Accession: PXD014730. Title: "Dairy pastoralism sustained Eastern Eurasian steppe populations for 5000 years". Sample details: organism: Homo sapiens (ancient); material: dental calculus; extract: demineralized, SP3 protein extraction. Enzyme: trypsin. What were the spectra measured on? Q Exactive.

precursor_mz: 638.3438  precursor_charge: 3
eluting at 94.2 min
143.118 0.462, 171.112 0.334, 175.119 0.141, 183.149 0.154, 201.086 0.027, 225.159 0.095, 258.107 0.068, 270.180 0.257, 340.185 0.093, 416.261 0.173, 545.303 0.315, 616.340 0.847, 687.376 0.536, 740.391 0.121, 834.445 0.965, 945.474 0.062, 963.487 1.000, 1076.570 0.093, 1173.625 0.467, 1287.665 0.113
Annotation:
143.118	a2
171.112	b2
175.119	y1
201.086	internal AE
258.107	internal EQ
270.180	b3
340.185	internal PLE
416.261	y3
545.303	y4
616.340	y5
687.376	y6
740.391	b8
834.445	y7
945.474	y8-H2O
963.487	y8
1076.570	y9
1173.625	y10
1287.665	y11
Ranked matches:
1. GLVAEGVNPLEFAAEQLR 99%
Molecular formula: C85H137N23O27
Precursor mass error: +2.2 ppm
Intensity explained: 96%
Backbone bonds with an ion: 12 of 17
Observed mass: 1912.010 Da
Stretches of unproven order: G1-L2, A4-V7, Q16-L17